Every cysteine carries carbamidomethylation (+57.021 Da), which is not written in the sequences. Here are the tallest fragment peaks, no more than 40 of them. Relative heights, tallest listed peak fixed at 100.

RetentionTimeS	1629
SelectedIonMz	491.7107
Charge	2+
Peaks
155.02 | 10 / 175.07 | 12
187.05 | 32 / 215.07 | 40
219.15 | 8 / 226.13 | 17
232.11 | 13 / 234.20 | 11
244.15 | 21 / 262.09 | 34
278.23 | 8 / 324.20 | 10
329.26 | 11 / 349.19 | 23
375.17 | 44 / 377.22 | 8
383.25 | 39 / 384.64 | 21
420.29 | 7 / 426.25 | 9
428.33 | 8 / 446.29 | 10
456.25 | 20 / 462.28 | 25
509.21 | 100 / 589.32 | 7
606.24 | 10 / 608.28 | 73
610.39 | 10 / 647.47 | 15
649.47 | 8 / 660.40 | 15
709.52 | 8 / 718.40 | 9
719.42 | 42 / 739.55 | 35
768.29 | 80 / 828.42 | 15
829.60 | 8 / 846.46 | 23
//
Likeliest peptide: DVCVCSSR (confidence 0.99)
PTMs: only the fixed ones
Theoretical neutral mass: 981.4008 Da
Mass error: +6.1 ppm
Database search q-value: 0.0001
Precursor neutral mass: 981.407 Da
Order taken from the database: D1-V2
Ions assigned:
  175.07 y(1)
  187.05 a(2)
  215.07 b(2)
  244.15 y(2)-H2O
  262.09 y(2)
  349.19 y(3)
  375.17 b(3)
  384.64 y(6)++
  456.25 b(4)-H2O
  509.21 y(4)
  606.24 a(5)
  608.28 y(5)
  768.29 y(6)

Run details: Organism of origin: Leishmania donovani. Cleaved with trypsin. Source instrument: LTQ Orbitrap Velos. MS2 resolution: low (0.5 m/z tolerance).